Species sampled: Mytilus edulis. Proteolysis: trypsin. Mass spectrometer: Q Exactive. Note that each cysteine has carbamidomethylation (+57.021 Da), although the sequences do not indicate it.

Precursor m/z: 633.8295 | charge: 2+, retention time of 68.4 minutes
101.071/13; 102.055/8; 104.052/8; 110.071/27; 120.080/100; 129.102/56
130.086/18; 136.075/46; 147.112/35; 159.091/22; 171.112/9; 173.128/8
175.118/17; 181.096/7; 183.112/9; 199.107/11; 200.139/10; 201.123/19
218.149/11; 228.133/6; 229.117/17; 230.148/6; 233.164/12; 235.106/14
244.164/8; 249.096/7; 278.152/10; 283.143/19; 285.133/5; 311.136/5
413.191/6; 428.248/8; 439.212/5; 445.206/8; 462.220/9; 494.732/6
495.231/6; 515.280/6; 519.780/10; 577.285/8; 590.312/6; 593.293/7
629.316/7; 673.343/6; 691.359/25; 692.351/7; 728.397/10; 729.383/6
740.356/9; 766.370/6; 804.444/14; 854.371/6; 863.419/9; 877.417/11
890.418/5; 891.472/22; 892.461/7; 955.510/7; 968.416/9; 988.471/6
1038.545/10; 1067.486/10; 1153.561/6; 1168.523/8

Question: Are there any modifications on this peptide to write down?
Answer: No.

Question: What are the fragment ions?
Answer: immonium E 102.055, immonium F 120.080, y1-18 129.102, y1-17 130.086, y1 147.112, y2-18 200.139, a2 201.123, y2 218.149, b2 229.117, b4-18 445.206, y4 462.220, y9(2+) 519.780, y10(2+) 577.285, y5 590.312, y6-18 673.343, y6 691.359, y7 804.444, y8 891.472, y9 1038.545, y10 1153.561

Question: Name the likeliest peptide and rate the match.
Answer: LDFSITKDEAK
Chance of being right: 99%

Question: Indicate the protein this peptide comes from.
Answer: Dolichyl-diphosphooligosaccharide--protein glycosyltransferase subunit 1 (MEDL_18296, A0A8S3R481), residues 994 to 1004 (not unique: other genes encoding it, 1).

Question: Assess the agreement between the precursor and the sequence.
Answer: With a calculated m/z of 633.8324, the error comes to -4.6 ppm.

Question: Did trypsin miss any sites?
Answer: n = 1; after K7.

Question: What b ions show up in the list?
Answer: b2.